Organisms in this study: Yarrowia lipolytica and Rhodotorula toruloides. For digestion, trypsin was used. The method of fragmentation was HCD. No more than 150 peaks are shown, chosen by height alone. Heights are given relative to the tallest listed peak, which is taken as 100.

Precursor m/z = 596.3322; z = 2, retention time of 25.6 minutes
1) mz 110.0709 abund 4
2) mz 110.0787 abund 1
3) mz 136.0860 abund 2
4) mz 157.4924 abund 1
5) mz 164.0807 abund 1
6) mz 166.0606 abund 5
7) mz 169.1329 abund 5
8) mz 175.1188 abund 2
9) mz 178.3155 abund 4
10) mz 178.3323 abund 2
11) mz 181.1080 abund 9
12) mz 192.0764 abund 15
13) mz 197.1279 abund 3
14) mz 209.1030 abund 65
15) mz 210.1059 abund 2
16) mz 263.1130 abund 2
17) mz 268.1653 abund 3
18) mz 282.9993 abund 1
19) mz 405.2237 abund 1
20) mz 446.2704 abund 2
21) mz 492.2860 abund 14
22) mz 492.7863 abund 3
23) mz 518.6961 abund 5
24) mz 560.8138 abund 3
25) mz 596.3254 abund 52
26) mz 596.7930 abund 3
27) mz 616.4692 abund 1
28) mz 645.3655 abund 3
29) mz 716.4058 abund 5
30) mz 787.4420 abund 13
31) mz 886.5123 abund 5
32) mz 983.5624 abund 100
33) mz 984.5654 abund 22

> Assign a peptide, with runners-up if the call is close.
{"AHPVAAAQSALR": "99%"}

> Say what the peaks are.
  175.1188 y1
  446.2704 y4
  645.3655 y6
  716.4058 y7
  787.4420 y8
  886.5123 y9
  983.5624 y10
  492.2860 y10++
  560.8138 y11++
  209.1030 b2
  405.2237 b4
  181.1080 a2
  169.1329 internal-PV-CO
  197.1279 internal-PV
  268.1653 internal-PVA
  110.0709 Imm-H
  210.1059 b2 iso1
  492.7863 y10++ iso1
  984.5654 y10 iso1